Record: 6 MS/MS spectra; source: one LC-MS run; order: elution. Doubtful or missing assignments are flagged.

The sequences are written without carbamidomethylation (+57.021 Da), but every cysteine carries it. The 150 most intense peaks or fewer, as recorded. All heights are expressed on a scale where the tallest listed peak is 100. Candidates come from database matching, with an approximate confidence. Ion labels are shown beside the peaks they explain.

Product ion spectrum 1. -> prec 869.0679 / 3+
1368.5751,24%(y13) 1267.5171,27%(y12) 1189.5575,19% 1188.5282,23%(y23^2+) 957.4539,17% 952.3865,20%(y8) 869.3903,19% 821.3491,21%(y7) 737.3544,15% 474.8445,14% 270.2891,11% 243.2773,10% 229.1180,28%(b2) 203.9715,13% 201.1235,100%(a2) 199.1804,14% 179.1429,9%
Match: DLGTGAEQHITITGGSNMSDEDIDK with an M+1 precursor
Posterior probability: 0.60
Alternatives: other (0.40)
Precursor neutral mass: 2604.182 Da (M+1 peak)

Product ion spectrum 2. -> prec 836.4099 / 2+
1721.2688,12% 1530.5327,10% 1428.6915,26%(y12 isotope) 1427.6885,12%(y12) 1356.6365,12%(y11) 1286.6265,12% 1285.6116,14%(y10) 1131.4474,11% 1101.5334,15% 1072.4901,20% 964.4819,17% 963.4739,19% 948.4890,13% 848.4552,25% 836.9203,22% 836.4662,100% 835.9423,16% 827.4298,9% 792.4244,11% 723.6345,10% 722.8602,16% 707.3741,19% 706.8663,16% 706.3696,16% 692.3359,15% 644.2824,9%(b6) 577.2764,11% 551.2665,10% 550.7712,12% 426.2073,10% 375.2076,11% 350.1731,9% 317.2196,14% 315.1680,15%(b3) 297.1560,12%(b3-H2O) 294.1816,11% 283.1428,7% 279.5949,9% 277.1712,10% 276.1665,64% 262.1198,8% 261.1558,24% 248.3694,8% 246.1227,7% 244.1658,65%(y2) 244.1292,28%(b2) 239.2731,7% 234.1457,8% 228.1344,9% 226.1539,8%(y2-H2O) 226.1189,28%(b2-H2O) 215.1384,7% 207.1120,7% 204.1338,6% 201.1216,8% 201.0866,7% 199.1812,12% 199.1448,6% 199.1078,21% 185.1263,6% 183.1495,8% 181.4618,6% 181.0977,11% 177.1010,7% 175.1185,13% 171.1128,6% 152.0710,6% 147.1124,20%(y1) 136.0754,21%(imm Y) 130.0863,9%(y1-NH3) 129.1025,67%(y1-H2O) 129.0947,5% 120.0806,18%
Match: DKAAEEYYCIALPK with an M+1 precursor
Posterior probability: 0.90
Theoretical neutral mass: 1669.8022 Da | Explained intensity: 30% | Precursor neutral mass: 1670.805 Da (M+1 peak) | Residues whose order the peaks leave open: D1-K2, Y7-L12

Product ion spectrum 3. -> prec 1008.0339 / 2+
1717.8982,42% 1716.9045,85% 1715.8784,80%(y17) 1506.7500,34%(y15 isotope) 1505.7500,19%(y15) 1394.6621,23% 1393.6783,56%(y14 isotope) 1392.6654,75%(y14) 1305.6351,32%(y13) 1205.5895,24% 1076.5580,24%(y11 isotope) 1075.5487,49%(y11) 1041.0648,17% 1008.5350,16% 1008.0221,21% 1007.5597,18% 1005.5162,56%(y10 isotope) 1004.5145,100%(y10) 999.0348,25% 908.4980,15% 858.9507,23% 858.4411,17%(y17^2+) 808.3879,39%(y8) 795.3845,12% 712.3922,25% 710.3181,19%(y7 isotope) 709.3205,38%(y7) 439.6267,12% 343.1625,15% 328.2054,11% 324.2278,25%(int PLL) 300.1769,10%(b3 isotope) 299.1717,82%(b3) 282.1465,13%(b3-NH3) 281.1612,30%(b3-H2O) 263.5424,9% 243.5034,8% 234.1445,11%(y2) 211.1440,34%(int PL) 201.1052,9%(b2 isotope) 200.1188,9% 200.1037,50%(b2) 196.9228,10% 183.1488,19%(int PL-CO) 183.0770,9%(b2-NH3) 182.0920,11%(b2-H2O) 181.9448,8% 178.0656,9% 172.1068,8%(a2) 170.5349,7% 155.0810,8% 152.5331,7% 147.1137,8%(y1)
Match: QAVPLLSTEAPVVGTGMESK with an M+1 precursor
Posterior probability: 0.99
Theoretical neutral mass: 2013.0452 Da | Explained intensity: 68% | Precursor neutral mass: 2014.053 Da (M+1 peak) | Residues whose order the peaks leave open: Q1-A2, P4-L5, T8-E9, P11-V12, G14-E18

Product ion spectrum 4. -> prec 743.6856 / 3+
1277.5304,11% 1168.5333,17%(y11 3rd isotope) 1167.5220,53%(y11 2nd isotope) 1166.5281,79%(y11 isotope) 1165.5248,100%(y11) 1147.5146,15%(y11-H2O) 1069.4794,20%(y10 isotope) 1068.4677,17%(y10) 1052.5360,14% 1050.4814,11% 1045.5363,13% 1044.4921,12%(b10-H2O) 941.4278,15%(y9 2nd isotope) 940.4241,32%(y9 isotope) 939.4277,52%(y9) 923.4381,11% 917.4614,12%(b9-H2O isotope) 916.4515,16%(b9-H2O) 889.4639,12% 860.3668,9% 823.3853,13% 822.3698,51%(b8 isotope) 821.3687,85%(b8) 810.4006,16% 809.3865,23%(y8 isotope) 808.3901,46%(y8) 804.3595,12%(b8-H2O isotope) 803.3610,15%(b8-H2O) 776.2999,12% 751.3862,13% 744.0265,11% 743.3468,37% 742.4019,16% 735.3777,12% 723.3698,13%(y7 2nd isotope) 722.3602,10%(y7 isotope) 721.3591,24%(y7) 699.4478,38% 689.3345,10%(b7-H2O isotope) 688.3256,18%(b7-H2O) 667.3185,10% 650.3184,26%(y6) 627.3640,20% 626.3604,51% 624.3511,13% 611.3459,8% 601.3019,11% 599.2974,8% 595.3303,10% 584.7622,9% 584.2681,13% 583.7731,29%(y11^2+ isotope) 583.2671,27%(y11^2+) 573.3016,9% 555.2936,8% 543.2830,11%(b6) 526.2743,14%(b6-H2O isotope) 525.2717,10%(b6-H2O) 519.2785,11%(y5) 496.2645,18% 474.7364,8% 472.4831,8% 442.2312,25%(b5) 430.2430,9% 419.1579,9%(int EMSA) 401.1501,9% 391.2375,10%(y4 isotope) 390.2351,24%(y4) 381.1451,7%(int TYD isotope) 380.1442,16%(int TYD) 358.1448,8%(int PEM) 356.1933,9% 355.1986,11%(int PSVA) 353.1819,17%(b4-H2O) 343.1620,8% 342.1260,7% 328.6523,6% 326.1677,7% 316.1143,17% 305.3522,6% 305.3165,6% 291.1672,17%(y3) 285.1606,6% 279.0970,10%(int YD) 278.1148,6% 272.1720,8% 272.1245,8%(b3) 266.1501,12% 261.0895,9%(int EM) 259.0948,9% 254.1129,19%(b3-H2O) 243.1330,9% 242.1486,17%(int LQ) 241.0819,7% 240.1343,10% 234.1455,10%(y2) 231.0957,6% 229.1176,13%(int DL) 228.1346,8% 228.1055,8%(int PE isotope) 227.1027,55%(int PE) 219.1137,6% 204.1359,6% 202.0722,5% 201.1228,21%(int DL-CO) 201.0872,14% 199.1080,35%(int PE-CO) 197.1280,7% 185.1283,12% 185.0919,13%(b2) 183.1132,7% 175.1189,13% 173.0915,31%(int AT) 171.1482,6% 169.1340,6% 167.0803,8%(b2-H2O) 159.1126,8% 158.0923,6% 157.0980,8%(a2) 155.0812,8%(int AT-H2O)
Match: SPSVATYDLQPEMSAMEVGSK with an M+2 precursor
Posterior probability: 0.99
Theoretical neutral mass: 2226.0184 Da | Explained intensity: 64% | Precursor neutral mass: 2228.035 Da (M+2 peak) | Residues whose order the peaks leave open: S1-P2, V4-A5, Y7-D8, L9-Q10, S20-K21

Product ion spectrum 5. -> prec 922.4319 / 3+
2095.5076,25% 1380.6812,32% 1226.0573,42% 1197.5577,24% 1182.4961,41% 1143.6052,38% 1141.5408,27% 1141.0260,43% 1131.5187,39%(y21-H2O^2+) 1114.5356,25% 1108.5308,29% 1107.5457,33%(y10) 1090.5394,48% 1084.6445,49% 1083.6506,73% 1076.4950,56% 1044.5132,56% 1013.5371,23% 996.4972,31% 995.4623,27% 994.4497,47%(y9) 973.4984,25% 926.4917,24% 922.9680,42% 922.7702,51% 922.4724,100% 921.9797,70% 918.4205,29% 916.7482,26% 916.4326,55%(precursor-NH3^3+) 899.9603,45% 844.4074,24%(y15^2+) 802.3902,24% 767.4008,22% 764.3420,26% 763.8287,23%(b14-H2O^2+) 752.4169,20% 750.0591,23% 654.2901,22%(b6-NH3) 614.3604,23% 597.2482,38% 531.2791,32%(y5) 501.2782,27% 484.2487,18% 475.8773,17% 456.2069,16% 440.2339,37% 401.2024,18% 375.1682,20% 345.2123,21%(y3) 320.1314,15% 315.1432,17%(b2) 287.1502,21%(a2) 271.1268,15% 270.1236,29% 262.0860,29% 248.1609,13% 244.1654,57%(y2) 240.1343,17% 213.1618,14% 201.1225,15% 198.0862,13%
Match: QWGIEGDYAGIGHCILGYQDGETPK with an M+1 precursor
Posterior probability: 0.90
Theoretical neutral mass: 2763.2599 Da | Explained intensity: 20% | Precursor neutral mass: 2764.274 Da (M+1 peak) | Residues whose order the peaks leave open: Q1-W2, G3-G10, I11-I15, G17-D20, G21-E22, P24-K25

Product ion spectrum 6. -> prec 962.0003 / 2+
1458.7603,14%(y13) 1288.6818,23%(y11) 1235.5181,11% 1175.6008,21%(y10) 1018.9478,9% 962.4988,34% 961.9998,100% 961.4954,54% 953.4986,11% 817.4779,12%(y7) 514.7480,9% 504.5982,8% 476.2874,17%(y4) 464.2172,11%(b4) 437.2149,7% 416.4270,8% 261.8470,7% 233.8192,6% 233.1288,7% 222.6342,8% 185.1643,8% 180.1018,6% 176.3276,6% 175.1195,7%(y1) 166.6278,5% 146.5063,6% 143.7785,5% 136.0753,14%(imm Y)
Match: KGYN[+0.9840]GLLNEDIIDLTSR with an M+1 precursor
Posterior probability: 0.85
Alternatives: other (0.15)
Theoretical neutral mass: 1920.9793 Da | Explained intensity: 28% | Precursor neutral mass: 1921.986 Da (M+1 peak) | Residues whose order the peaks leave open: K1-N4, G5-L6, N8-D10, I11-D13, L14-S16

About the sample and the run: Organisms in this study: Anaerostipes caccae and Pseudoramibacter alactolyticus. Conditions of this sample: material: cells; time: mid-exponential phase. The proteins had been digested by trypsin. Tandem mass spectra were obtained on Q Exactive by means of HCD fragmentation.